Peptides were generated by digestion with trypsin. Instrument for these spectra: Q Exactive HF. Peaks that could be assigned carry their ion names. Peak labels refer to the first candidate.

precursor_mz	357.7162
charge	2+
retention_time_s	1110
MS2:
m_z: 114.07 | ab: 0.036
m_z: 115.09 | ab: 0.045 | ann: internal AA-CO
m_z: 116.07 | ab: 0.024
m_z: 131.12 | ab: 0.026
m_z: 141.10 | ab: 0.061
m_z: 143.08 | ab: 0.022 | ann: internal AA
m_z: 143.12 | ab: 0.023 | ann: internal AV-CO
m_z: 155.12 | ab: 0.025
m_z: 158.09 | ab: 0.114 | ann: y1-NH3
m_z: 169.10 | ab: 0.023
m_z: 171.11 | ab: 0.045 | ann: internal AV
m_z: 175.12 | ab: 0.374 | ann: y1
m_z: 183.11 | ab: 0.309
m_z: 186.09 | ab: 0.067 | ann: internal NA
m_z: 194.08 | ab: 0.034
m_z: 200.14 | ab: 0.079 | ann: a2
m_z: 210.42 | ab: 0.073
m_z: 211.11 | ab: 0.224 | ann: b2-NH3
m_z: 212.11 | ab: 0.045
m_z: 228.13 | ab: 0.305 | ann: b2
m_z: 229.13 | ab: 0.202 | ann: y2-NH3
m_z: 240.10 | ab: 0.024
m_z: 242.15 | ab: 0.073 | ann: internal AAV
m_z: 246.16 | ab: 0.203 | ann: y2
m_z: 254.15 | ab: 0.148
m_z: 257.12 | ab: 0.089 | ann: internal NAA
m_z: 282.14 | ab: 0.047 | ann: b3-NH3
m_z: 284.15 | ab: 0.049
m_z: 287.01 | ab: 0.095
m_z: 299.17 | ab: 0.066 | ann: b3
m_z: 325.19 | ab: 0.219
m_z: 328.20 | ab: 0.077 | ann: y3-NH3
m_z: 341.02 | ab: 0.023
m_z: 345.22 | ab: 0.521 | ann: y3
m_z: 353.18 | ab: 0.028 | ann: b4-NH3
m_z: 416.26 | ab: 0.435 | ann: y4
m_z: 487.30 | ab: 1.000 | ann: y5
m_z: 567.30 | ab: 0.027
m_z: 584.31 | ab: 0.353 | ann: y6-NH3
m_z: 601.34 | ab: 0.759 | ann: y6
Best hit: LNAAVAR
Assignment confidence: almost certain
Mods: none
Elemental formula: C30H55N11O9
Monoisotopic mass: 713.4184 Da
Precursor mass error: -0.8 ppm
Matched intensity: 81%
Order taken from the database: none